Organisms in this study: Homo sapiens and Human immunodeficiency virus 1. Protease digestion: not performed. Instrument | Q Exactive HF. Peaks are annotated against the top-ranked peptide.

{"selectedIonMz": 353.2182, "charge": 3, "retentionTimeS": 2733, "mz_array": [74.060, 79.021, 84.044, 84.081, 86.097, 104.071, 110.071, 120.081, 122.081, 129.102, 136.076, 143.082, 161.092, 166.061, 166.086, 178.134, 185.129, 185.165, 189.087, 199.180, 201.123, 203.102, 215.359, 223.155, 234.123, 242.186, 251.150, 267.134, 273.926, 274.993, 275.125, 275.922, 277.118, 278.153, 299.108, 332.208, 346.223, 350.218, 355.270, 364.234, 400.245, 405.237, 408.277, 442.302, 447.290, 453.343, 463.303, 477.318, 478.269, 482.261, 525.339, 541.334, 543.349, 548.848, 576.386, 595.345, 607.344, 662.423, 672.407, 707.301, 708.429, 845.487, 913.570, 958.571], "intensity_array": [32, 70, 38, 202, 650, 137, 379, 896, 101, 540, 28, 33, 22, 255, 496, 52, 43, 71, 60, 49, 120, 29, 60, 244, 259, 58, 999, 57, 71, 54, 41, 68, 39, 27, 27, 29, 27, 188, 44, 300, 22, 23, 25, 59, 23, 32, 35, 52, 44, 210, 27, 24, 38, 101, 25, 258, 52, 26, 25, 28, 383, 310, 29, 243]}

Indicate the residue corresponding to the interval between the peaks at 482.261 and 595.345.
That is a gap of 113.084, so it matches leucine or isoleucine (L/I) (residue mass 113.084).

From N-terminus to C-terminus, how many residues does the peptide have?
Number of residues: 9.

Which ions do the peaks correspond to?
- 166.09: y1 +F
- 267.13: y2 +T
- 482.26: y4 +KS
- 595.35: y5 +I
- 708.43: y6 +I
- 845.49: y7 +H
- 958.57: y8 +L
- 350.22: b3 +VLH
- 463.30: b4 +I
- 576.39: b5 +I
- 332.21: b3-H2O
- 185.17: a2
- 161.09: ST-CO internal
- 189.09: ST internal
- 223.16: LH-CO internal
- 242.19: IK internal
- 251.15: LH internal
- 355.27: IIK internal
- 364.23: LHI internal
- 442.30: IIKS internal
- 477.32: LHII internal
- 74.06: immonium T
- 84.08: immonium K-NH3
- 86.10: immonium L/I
- 110.07: immonium H
- 120.08: immonium F

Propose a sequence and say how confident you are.
VLHIIKSTF
Estimated probability: 99%

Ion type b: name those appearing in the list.
b3, b4 and b5.

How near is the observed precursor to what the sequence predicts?
The theoretical m/z is 353.2183, which gives an error of -0.4 ppm.

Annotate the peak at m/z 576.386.
m/z 576.386: b5, the first 5 residues (VLHII), charge 1+.

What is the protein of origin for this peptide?
FIGNL1-interacting regulator of recombination and mitosis (FIRRM, Q9NSG2, Homo sapiens), residues 92 to 100.